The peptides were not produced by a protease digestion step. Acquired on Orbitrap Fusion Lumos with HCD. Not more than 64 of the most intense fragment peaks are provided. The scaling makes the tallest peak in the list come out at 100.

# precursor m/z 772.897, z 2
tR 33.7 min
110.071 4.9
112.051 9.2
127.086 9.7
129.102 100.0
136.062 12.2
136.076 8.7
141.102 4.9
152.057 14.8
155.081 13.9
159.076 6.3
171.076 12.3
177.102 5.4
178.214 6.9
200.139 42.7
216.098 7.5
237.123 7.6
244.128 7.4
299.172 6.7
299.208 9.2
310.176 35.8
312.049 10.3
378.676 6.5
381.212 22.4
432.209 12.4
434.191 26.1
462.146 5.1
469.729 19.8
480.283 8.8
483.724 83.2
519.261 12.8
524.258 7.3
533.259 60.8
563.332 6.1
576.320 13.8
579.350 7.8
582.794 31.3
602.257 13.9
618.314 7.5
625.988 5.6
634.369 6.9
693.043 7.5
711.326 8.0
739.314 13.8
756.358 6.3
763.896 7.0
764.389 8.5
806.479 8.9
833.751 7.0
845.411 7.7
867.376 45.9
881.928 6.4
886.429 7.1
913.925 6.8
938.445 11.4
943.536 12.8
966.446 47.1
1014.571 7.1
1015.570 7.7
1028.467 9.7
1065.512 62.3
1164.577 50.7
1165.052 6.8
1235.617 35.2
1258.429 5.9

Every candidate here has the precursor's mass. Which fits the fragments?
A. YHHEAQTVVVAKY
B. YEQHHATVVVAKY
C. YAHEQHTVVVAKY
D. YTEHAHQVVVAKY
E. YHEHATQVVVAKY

D

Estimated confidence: very high
Fragment assignments: 110.071 immonium H, 136.076 immonium Y, 200.139 int. AK, 237.123 a2+, 299.208 int. VAK, 310.176 y2+, 381.212 y3+, 434.191 b7++, 480.283 y4+, 483.724 b8++, 524.258 b9-H2O++, 533.259 b9++, 576.320 y10++, 579.350 y5+, 582.794 b10++, 602.257 b5+, 618.314 b11++, 739.314 b6+, 763.896 precursor-H2O++, 764.389 precursor-NH3++, 806.479 y7+, 867.376 b7+, 938.445 a8+, 943.536 y8+, 966.446 b8+, 1014.571 y9+, 1015.570 y9+ iso1, 1065.512 b9+, 1164.577 b10+, 1235.617 b11+